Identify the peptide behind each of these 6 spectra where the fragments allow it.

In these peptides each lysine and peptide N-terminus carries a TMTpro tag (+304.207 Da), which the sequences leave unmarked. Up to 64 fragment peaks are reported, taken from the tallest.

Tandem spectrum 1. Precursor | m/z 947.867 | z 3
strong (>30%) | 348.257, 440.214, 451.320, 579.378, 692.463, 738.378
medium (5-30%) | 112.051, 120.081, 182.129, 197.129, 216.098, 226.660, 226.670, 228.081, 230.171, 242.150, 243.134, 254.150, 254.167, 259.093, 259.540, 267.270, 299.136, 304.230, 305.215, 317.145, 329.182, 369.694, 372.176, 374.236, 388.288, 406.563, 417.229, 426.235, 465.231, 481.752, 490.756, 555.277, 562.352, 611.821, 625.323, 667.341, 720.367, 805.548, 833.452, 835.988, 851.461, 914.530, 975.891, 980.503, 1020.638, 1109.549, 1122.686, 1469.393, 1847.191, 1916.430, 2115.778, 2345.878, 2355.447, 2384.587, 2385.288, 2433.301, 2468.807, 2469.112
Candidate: no confident match
Observed mass: 2840.579 Da

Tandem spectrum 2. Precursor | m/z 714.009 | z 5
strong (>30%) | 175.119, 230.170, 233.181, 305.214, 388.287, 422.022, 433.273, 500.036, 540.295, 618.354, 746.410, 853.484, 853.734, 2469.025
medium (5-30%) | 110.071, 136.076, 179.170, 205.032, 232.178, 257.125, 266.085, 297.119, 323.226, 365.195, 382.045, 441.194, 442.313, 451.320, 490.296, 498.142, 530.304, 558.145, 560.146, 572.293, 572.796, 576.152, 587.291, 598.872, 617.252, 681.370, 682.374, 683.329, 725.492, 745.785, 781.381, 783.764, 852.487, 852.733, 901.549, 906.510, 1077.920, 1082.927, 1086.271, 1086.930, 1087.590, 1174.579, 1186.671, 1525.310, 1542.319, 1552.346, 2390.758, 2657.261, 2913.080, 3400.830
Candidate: unknown
Observed mass: 3565.009 Da

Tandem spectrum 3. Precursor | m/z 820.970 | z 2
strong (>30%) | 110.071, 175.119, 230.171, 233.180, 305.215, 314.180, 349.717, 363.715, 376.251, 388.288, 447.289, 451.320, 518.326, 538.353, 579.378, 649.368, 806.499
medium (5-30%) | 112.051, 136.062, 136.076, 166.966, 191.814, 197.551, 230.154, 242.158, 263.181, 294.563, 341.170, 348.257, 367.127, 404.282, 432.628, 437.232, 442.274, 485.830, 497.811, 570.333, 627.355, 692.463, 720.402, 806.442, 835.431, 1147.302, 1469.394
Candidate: no peptide assigned
Observed mass: 1639.925 Da

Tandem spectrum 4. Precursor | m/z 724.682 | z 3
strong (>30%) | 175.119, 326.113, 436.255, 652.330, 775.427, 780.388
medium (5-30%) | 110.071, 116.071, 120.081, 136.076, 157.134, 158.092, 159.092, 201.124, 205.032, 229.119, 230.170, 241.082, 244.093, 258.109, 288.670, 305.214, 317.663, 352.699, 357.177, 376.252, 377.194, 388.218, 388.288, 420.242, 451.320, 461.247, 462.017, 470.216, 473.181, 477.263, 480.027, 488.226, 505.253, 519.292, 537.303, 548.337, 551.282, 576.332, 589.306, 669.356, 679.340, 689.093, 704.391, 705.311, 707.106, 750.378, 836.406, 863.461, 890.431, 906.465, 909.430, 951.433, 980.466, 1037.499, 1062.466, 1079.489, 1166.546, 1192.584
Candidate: no reliable match
Observed mass: 2171.024 Da

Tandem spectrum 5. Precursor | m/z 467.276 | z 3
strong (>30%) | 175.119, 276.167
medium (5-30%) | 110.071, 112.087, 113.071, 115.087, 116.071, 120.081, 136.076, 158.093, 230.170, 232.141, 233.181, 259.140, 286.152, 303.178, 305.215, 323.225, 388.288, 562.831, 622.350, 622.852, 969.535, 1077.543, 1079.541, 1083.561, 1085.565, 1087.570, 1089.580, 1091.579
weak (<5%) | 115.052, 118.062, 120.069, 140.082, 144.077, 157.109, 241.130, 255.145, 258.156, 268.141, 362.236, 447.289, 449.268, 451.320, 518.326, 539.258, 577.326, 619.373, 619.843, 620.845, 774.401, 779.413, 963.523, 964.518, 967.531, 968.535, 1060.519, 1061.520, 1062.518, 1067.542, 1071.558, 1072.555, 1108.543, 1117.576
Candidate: GSQKDTR, leaning, 70%
Observed mass: 1398.806 Da
What each peak is: imm. R-NH3 at 112.087, y1-H2O at 157.109, y1-NH3 at 158.093, y1 at 175.119, y2-H2O at 258.156, y2-NH3 at 259.140, y2 at 276.167, intact tag at 305.215, b1 at 362.236, b2 at 449.268, b5²⁺ at 562.831, b3 at 577.326

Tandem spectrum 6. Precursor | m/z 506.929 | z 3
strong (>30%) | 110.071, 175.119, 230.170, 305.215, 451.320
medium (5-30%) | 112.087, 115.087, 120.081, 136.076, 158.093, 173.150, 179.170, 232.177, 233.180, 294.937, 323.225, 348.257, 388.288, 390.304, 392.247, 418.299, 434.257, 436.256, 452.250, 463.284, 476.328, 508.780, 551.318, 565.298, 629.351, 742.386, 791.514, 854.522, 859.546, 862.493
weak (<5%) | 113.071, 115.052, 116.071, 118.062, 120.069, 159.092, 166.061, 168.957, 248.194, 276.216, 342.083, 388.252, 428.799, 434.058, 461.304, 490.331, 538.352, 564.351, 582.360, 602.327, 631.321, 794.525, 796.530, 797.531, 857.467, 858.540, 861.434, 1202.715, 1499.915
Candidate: unidentified
Observed mass: 1517.765 Da

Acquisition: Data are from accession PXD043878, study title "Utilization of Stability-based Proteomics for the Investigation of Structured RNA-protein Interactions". Source species: Homo sapiens. Sample conditions: strain: LNCaP; material: nuclear lysate. Cleavage enzyme: trypsin. The fragmentation method was HCD, and the measurements were made on Orbitrap Exploris 480.